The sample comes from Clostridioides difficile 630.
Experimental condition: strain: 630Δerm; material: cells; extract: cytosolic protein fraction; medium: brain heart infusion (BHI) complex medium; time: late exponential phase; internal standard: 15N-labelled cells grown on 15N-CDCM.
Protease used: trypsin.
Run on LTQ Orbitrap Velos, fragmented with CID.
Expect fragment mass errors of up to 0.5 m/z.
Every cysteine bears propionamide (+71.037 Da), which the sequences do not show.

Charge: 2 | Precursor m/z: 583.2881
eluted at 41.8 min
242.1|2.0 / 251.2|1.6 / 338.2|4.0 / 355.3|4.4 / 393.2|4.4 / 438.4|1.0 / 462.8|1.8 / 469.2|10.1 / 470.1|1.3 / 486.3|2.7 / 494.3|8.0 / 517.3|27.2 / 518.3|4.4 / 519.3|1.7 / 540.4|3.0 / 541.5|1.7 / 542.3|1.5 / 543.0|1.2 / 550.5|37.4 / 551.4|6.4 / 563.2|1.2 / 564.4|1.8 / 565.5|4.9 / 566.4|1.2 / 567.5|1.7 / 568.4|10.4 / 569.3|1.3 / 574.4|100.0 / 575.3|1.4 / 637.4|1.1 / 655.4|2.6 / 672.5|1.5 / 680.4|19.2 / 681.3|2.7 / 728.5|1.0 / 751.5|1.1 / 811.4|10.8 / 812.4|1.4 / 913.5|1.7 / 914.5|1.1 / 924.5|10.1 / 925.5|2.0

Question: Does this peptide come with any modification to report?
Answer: Yes. Modification(s): oxidation on M8.

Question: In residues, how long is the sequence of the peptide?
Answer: 10 residues in total.

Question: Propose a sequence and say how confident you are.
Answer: QLLMVSGM[+15.9949]DR - near certain, 99%

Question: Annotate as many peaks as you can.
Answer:
338.2  b3-NH3
355.3  b3
469.2  b4-NH3
470.1  b4-NH3 13C
486.3  b4
494.3  y4
568.4  b5-NH3
569.3  b5-NH3 13C
574.4  p-H2O++
655.4  b6-NH3
680.4  y6
681.3  y6 13C
811.4  y7
812.4  y7 13C
924.5  y8
925.5  y8 13C

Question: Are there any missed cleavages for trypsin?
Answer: Count: 0.

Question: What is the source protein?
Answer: Aspartate--tRNA ligase (aspS, Q183H4), residues 207 to 216.

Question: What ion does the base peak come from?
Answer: m/z 574.4: p-H2O++, the whole peptide after loss of water.